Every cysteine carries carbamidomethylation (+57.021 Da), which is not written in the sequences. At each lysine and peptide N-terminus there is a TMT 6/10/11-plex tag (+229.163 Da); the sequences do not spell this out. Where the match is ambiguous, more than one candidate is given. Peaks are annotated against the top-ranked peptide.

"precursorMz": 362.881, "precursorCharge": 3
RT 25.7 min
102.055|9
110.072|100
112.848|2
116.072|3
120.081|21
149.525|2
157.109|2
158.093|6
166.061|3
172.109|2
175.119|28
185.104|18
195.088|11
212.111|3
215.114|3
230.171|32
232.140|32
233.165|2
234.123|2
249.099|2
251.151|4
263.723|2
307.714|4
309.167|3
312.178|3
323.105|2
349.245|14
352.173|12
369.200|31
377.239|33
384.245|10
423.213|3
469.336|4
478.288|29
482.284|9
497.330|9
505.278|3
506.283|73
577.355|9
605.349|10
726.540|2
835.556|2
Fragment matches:
- y1, 175.119
- y2, 232.140
- y3, 369.200
- y3(2+), 185.104
- y4, 482.284
- b1, 377.239
- b2, 506.283
- b3, 605.349
- y1-H2O, 157.109
- y1-NH3, 158.093
- y2-NH3, 215.114
- y3-NH3, 352.173
- a1, 349.245
- a2, 478.288
- a3, 577.355
- int. HG, 195.088
- int. LH, 251.151
- immonium E, 102.055
- immonium H, 110.072
- immonium F, 120.081
- cleaved tag, 230.171
Call: FEVLHGR
Assignment confidence: secure
Could also be: none
Calculated mass: 1085.6185 Da
Matched intensity: 88%
Backbone bonds with an ion: 6 of 6
Protein match: Titin (TTN, Q8WZ42)
Position in protein: 916-922
Taxon: Homo sapiens

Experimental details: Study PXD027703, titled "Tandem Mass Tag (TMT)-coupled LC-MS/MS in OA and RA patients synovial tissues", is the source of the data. Organism(s): Homo sapiens. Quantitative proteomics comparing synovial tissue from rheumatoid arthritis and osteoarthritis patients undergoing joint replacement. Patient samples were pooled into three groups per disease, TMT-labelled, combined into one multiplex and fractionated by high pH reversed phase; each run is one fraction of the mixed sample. Sample conditions: run type: fraction series; material: synovial tissue; mixed groups: rheumatoid arthritis pools and osteoarthritis pools; extract: high pH reversed-phase peptide fraction. Cleaved with trypsin. The mass spectrometer used was Q Exactive, with HCD as the fragmentation method.